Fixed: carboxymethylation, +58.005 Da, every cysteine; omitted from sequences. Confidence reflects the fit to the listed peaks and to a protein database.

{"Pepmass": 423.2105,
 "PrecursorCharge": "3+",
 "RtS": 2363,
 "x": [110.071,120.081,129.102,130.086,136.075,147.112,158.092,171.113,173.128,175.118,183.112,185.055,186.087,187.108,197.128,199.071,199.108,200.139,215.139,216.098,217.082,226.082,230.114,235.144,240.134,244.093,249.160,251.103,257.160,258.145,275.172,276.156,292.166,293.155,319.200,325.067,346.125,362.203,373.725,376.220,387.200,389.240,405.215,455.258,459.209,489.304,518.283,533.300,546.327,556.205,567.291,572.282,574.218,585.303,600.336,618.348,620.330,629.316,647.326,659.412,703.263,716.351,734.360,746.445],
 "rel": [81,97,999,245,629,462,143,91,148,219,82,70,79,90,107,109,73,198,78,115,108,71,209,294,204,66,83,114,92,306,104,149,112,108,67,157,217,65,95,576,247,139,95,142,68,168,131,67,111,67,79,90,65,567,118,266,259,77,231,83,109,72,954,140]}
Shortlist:
  NEDYKEITQK	99%
PTMs: none
Mass error: +0.4 ppm
Explained intensity: 39%
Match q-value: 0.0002
Neutral mass: 1266.610 Da
Stretches of unproven order: N1-E2
Assignments: 129.10 is y1-H2O; 130.09 is y1-NH3; 136.08 is Y immonium; 147.11 is y1; 216.10 is a2; 226.08 is b2-H2O; 244.09 is b2; 257.16 is y2-H2O; 258.15 is y2-NH3; 275.17 is y2; 373.73 is y6(2+); 376.22 is y3; 455.26 is y7(2+); 489.30 is y4; 600.34 is y5-H2O; 618.35 is y5; 746.45 is y6

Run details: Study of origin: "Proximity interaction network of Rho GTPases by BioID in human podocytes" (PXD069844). organism=Homo sapiens. Sample details: material: immortalized podocytes, streptavidin pulldown; treatment: BioID bait Rac1; genotype: nucleotide-free mutant. Protease: trypsin. What were the spectra measured on? Orbitrap Fusion.